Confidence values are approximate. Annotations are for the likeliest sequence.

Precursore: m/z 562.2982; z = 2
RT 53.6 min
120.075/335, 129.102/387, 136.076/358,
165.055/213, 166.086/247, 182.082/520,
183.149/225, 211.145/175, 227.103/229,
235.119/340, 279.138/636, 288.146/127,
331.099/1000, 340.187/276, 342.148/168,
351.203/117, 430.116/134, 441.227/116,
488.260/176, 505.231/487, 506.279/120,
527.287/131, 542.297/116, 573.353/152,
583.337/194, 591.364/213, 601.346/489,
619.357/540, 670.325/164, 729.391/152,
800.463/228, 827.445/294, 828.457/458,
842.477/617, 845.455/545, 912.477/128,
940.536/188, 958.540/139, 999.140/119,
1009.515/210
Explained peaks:
ion	m/z
y2	279.138
b8	845.455
b6	619.357
b6-H2O	601.346
y4	505.231
b2	235.119
b8-H2O	827.445
internal-IPE	340.187
a6	591.364
b9-H2O	940.536
b5-H2O	488.260
b9	958.540
b3-H2O	288.146
b5	506.279
Candidate sequences: {"HPALSIPELM(+15.99)": "almost certain, 98%"}
PTMs: oxidation on M10
Monoisotopic mass: 1122.5743 Da
Precursor mass error: +6.7 ppm
Share of listed intensity explained: 40%
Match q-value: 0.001
Protein: Glycogen phosphorylase, brain form (PYGB, P11216)
Position in protein: 342-351
Neutral mass: 1122.582 Da
Stretches of unproven order: H1-P2, A3-S5, P7-E8

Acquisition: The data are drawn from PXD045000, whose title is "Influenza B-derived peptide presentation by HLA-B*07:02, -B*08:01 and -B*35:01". organism=Homo sapiens. The sample: strain: C1R.B*35:01; material: B-lymphoblastoid cells; genotype: transfected with HLA-B*35:01; treatment: uninfected; extract: HLA class I peptides immunopurified with W6/32 antibody; fraction: pool 2. The peptides went into the measurement without being digested by a protease. Source instrument: Q Exactive.